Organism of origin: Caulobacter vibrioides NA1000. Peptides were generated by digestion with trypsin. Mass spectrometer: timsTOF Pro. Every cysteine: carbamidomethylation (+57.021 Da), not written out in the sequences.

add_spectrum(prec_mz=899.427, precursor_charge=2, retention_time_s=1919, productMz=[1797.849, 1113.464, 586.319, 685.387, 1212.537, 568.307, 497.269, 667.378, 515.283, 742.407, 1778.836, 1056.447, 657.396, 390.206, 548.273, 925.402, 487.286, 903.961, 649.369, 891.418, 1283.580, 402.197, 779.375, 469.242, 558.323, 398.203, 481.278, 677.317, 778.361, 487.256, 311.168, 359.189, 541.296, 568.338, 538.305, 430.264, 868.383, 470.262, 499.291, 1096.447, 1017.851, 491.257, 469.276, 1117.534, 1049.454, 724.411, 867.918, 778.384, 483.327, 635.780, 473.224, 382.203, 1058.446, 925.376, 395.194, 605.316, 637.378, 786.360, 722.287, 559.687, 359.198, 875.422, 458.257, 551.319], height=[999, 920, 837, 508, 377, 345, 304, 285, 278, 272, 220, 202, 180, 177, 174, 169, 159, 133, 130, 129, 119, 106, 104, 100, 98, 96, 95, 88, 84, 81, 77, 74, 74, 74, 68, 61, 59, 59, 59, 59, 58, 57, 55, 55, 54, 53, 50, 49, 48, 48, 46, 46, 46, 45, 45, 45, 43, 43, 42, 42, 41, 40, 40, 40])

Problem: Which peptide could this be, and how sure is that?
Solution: AGVSSLAVGMM[Oxidation]TEGTTNR - 0.99

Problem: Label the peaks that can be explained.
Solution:
m/z 390.206: y3 +TNR
m/z 491.257: y4 +T
m/z 548.273: y5 +G
m/z 677.317: y6 +E
m/z 778.361: y7 +T
m/z 925.402: y8 +M[Oxidation]
m/z 1056.447: y9 +M
m/z 1113.464: y10 +G
m/z 1212.537: y11 +V
m/z 1283.580: y12 +A
m/z 402.197: b5
m/z 515.283: b6 +L
m/z 586.319: b7 +A
m/z 685.387: b8 +V
m/z 742.407: b9 +G
m/z 1096.447: y10-NH3
m/z 497.269: b6-H2O
m/z 568.307: b7-H2O
m/z 667.378: b8-H2O
m/z 487.286: a6
m/z 558.323: a7
m/z 657.396: a8
m/z 1797.849: p
m/z 359.189: int SSLA

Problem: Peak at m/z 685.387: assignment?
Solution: m/z 685.387 corresponds to b8, i.e. the first 8 residues (AGVSSLAV), charge 1+.

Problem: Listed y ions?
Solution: y3, y4, y5, y6, y7, y8, y9, y10, y11 and y12.

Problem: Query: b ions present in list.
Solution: b5, b6, b7, b8 and b9.